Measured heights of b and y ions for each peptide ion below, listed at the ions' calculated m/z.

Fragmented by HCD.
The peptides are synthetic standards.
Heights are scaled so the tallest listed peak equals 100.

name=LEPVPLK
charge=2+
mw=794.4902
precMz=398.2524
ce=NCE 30
mass | I [%] | ion
147.113 | 12 | y1
243.134 | 20 | b2
260.197 | 5 | y2
277.189 | 11 | y5(2+)
357.250 | 100 | y3
456.318 | 5 | y4
553.371 | 37 | y5
682.413 | 2 | y6

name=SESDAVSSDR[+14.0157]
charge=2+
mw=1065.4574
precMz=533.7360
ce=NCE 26
mass | I [%] | ion
189.135 | 6 | y1
217.082 | 81 | b2
304.114 | 6 | b3
391.194 | 7 | y3
419.141 | 16 | b4
478.226 | 100 | y4
490.178 | 16 | b5
577.294 | 61 | y5
589.246 | 5 | b6
648.331 | 37 | y6
763.358 | 29 | y7
850.390 | 95 | y8

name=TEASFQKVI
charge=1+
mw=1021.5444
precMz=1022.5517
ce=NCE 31
mass | I [%] | ion
231.098 | 35 | b2
302.135 | 34 | b3
359.265 | 26 | y3
389.167 | 29 | b4
487.324 | 9 | y4
536.235 | 17 | b5
664.294 | 30 | b6
792.389 | 22 | b7
891.457 | 100 | b8

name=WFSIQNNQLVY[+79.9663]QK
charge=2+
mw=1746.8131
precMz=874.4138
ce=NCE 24
mass | I [%] | ion
147.113 | 6 | y1
275.171 | 16 | y2
334.155 | 29 | b2
421.187 | 25 | b3
518.201 | 100 | y3
534.271 | 2 | b4
607.782 | 8 | y9(2+)
617.269 | 27 | y4
662.330 | 8 | b5
664.324 | 7 | y10(2+)
707.840 | 31 | y11(2+)
730.354 | 17 | y5
776.373 | 3 | b6
781.374 | 9 | y12(2+)
890.416 | 3 | b7
972.455 | 20 | y7
1018.474 | 2 | b8
1086.498 | 44 | y8
1131.558 | 6 | b9
1214.557 | 21 | y9
1230.627 | 19 | b10
1327.641 | 18 | y10
1414.673 | 51 | y11
1561.741 | 3 | y12